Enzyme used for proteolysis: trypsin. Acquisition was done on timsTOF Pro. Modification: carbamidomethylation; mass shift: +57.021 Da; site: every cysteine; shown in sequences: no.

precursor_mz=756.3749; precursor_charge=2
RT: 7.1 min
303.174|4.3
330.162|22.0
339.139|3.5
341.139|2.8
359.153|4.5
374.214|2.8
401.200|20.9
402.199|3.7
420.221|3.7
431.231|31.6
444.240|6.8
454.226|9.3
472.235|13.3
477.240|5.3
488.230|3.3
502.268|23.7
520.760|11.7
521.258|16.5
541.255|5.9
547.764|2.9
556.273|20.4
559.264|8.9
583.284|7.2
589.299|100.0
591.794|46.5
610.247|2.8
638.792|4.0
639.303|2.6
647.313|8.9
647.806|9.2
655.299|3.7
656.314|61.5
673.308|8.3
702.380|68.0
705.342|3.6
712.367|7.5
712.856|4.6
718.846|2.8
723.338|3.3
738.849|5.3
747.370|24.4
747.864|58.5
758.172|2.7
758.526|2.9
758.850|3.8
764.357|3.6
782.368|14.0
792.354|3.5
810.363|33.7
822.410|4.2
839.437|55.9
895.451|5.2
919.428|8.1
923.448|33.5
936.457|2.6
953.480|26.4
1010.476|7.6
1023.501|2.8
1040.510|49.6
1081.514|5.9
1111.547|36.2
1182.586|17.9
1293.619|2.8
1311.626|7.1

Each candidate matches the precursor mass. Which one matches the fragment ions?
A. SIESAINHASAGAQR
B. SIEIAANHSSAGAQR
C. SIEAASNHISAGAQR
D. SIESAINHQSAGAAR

Choice C, SIEAASNHISAGAQR.

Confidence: confident
Annotation:
* 303.174 = y2+
* 330.162 = b3+
* 339.139 = SNH internal
* 359.153 = EAAS internal
* 374.214 = y3+
* 401.200 = b4+
* 420.221 = y8++
* 431.231 = y4+
* 444.240 = a5+
* 454.226 = b5-H2O+
* 472.235 = b5+
* 477.240 = y9++
* 502.268 = y5+
* 520.760 = y10++
* 541.255 = b6-H2O+
* 547.764 = y11-NH3++
* 556.273 = y11++
* 559.264 = b6+
* 583.284 = y12-NH3++
* 589.299 = y6+
* 591.794 = y12++
* 647.313 = y13-H2O++
* 647.806 = y13-NH3++
* 655.299 = b7-H2O+
* 656.314 = y13++
* 673.308 = b7+
* 702.380 = y7+
* 712.856 = y14++
* 747.370 = parent-H2O++
* 747.864 = parent-NH3++
* 782.368 = a8+
* 792.354 = b8-H2O+
* 810.363 = b8+
* 822.410 = y8-NH3+
* 839.437 = y8+
* 895.451 = a9+
* 923.448 = b9+
* 936.457 = y9-NH3+
* 953.480 = y9+
* 1010.476 = b10+
* 1040.510 = y10+
* 1081.514 = b11+
* 1111.547 = y11+
* 1182.586 = y12+
* 1293.619 = y13-H2O+
* 1311.626 = y13+